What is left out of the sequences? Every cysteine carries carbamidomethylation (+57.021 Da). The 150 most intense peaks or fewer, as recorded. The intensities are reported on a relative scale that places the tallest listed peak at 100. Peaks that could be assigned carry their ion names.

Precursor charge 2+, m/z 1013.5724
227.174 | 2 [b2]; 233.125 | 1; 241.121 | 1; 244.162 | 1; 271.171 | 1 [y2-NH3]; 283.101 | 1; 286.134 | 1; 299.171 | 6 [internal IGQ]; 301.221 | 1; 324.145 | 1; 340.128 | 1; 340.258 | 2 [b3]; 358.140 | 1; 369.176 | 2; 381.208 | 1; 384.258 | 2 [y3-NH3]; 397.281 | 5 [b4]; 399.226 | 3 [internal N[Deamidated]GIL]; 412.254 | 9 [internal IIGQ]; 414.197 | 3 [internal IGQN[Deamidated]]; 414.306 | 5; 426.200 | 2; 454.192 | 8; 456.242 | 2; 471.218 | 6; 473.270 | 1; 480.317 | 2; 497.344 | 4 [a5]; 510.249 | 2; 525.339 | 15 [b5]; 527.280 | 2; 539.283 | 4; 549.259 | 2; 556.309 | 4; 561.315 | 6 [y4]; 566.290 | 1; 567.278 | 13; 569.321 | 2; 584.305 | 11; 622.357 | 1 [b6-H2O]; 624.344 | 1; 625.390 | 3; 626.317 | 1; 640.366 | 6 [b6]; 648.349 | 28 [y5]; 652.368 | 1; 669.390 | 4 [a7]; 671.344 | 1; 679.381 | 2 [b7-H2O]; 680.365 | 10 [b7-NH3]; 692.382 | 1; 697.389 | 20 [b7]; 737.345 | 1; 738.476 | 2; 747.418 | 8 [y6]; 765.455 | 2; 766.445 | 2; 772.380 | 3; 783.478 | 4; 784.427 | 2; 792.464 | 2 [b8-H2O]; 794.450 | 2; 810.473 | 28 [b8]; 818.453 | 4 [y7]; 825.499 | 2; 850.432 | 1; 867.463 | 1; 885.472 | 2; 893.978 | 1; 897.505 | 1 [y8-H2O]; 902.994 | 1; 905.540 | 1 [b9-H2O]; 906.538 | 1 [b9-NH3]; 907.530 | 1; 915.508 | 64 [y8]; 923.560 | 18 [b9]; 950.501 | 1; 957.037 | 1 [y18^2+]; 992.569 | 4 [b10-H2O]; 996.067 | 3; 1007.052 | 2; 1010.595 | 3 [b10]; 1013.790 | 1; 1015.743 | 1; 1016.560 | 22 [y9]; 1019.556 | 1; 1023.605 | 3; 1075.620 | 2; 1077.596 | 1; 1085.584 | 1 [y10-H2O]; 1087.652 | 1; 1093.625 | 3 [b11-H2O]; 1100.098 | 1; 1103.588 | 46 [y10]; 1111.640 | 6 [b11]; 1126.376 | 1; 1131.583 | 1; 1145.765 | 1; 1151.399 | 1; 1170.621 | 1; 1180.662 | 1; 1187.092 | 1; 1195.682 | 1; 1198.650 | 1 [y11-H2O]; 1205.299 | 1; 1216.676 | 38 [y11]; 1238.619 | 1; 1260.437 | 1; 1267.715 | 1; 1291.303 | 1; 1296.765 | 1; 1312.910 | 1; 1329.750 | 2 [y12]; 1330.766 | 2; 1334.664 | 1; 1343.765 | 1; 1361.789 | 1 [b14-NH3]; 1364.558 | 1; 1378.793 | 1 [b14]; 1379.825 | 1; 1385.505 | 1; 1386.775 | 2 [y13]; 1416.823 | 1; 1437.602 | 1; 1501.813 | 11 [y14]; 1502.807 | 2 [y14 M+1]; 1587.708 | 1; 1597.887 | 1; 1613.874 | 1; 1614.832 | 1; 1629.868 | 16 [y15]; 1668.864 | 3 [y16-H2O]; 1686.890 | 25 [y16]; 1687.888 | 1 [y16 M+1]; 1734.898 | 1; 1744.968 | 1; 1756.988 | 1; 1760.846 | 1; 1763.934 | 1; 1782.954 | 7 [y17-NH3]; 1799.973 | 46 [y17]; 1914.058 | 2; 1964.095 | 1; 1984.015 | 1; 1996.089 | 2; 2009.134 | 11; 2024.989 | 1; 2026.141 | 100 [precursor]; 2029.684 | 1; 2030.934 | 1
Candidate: LIIGQN[Deamidated]GILSTPAVSCIIR
P(correct): 99%
Elemental formula: C89H156N24O27S
Precursor mass error: +0.5 ppm
Bonds covered: 15 of 18
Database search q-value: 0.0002
Protein: Phosphoglucomutase-like protein 5 (PGM5, Q15124)
Location: 91-109
Protein's organism: Homo sapiens
Residues whose order the peaks leave open: C16-R19

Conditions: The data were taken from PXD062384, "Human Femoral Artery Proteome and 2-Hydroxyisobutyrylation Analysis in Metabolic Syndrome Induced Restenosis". Origin (species): Homo sapiens. Proteins were cut into peptides with trypsin. Mass spectrometer used: timsTOF Pro. Where isotope peaks gave a fragment's charge, it was converted to its singly charged m/z.